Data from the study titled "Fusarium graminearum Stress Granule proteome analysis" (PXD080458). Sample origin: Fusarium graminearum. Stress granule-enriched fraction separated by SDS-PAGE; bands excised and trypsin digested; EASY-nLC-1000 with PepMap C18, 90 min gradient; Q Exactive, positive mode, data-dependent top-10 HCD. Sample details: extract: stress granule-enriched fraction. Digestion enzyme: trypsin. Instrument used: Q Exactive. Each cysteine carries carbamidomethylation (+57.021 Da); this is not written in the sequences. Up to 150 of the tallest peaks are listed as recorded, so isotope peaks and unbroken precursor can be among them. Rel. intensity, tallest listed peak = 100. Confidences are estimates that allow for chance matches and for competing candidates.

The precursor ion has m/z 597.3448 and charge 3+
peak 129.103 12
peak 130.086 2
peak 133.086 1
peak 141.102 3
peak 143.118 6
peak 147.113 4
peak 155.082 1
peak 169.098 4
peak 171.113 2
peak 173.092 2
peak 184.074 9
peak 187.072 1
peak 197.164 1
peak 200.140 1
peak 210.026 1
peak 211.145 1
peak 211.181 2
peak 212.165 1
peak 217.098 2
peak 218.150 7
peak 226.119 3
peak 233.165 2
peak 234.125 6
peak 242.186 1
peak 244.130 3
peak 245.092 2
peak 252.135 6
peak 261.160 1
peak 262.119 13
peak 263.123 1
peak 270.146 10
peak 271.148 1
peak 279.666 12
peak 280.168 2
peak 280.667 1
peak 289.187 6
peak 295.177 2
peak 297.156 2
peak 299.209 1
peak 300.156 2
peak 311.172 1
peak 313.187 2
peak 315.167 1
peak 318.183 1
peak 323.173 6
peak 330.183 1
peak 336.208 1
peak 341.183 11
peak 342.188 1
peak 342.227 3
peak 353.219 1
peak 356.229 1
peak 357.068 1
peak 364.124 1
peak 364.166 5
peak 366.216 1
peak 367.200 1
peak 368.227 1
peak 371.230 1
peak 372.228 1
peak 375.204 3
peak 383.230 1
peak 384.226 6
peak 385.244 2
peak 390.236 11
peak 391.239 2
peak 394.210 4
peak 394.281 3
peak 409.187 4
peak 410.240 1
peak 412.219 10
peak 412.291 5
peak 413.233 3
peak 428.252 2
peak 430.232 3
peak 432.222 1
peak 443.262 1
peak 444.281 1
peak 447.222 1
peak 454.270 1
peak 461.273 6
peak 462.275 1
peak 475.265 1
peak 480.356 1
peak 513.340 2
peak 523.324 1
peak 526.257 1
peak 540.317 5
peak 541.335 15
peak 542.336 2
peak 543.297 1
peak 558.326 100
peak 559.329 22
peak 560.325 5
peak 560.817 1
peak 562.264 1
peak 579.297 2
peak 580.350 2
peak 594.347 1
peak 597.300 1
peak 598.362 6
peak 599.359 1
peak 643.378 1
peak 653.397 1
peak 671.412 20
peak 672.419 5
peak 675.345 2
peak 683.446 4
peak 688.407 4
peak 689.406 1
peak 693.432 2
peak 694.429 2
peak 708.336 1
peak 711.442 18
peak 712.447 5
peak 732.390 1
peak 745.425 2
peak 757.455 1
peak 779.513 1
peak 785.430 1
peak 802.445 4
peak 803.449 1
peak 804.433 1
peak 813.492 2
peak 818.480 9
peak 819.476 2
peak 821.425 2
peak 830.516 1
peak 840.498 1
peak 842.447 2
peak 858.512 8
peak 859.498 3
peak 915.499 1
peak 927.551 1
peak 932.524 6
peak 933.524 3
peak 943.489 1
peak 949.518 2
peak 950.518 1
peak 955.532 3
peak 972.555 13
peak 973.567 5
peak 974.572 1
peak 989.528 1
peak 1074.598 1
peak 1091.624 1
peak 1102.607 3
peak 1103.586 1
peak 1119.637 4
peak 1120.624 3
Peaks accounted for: y1 (147.113) | y2 (218.150) | y3 (289.187) | y4 (390.236) | y5 (461.273) | y6 (558.326) | y6 2+ (279.666) | y7 (671.412) | y7 2+ (336.208) | y8 (818.480) | y9 (932.524) | b2 (171.113) | b3 (299.209) | b4 (412.291) | b5 (541.335) | b7 (711.442) | b8 (858.512) | b9 (972.555) | y1-H2O (129.103) | y1-NH3 (130.086) | y2-H2O (200.140) | y4-H2O (372.228) | y5-H2O (443.262) | y6-H2O (540.317) | y7-H2O (653.397) | y9-NH3 (915.499) | b3-H2O 2+ (141.102) | b4-H2O (394.281) | b5-H2O (523.324) | b6-H2O (580.350) | b7-H2O (693.432) | b8-H2O (840.498) | b9-NH3 (955.532) | b10-NH3 (1102.607) | a2 (143.118) | a5 (513.340) | a7 (683.446) | a8 (830.516) | int AT-H2O (155.082) | int PA (169.098) | int AT (173.092) | int EG (187.072) | int LP (211.145) | int ATA-H2O (226.119) | int LF-CO (233.165) | int FN-CO (234.125) | int LK (242.186) | int ATA (244.130) | int PAT-H2O (252.135) | int LF (261.160) | int FN (262.119) | int PAT (270.146) | int LEG (300.156) | int ATAA (315.167) | int GLF (318.183) | int PATA (341.183) | int KLE-H2O (353.219) | int KLE (371.230) | int LFN (375.204) | int LPAT (383.230) | int FNF (409.187) | int PATAA (412.219) | int KLEG (428.252) | int GLFN (432.222) | int EGLF (447.222) | int FN iso1 (263.123) | int PAT iso1 (271.148) | y6 2+ iso1 (280.168) | int PATA iso1 (342.188) | y4 iso1 (391.239) | y5 iso1 (462.275) | b5 iso1 (542.336) | y6 iso1 (559.329) | y7 iso1 (672.419) | b7-H2O iso1 (694.429) | b7 iso1 (712.447) | y8 iso1 (819.476) | y9 iso1 (933.524) | b9 iso1 (973.567) | b9 iso2 (974.572)
Candidate: GLKLEGLFNFLPATAAK
Chance of being right: 99%
Formula: C85H136N20O22
Intensity explained: 76%
Bond coverage: 14 of 16
Measured neutral mass: 1789.013 Da
Order not fixed by the main ion series: G1-L2, G6-L7